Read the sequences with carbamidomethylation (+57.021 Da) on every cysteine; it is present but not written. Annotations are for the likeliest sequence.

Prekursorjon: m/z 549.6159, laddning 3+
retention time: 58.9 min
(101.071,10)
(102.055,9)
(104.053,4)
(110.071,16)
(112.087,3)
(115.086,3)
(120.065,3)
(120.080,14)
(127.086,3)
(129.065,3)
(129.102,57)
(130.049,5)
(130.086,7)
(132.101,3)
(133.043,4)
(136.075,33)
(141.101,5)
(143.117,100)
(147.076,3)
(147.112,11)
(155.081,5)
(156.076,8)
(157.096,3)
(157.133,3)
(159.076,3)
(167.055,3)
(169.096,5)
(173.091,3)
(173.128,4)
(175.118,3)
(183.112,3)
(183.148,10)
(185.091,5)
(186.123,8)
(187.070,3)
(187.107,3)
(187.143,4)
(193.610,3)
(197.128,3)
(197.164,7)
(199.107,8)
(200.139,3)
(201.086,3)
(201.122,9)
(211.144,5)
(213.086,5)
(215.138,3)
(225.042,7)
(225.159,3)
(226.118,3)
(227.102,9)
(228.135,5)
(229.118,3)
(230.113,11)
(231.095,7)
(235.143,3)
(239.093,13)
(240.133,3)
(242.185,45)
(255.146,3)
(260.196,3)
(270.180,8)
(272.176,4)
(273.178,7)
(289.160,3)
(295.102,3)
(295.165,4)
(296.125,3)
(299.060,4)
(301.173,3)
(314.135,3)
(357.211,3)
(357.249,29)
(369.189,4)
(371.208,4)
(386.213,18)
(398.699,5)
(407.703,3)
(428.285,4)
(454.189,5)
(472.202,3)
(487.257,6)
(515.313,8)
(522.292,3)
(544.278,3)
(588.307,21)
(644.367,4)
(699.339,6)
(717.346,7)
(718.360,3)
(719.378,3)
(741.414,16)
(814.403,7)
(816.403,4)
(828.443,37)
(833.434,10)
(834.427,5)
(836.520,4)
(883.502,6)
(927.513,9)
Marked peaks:
mz,ion
175.118,y1 +R
289.160,y3 +GG
386.213,y4 +P
193.610,y4++
487.257,y5 +T
588.307,y6 +T
717.346,y7 +E
814.403,y8 +P
407.703,y8++
719.378,b7
833.434,b8 +N
369.189,y4-NH3
699.339,y7-H2O
398.699,y8-H2O++
211.144,b2-NH3
816.403,b8-NH3
102.055,imm E
104.053,imm M
112.087,imm R-NH3
120.080,imm F
Proposed sequence: KVGVMFGNPETTPGGR
How sure: high, 99%
Other candidates: none in contention
PTMs: none | Monoisotopic mass: 1645.8246 Da | Share of listed intensity explained: 17% | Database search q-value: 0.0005 | Source protein: Protein RecA (recA, P16971) | Observed mass: 1645.826 Da | Termini: one end was not made by the enzyme

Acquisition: The sample was sourced from Bacillus subtilis subsp. subtilis str. 168. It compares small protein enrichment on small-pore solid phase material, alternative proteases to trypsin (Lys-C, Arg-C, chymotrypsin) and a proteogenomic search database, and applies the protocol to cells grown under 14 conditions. Conditions of this sample: strain: 168 trp+; material: cells (intracellular proteins); extract: Lys-C digest; method: Q Exactive, HCD. The enzyme used for digestion was trypsin. Fragmentation: HCD.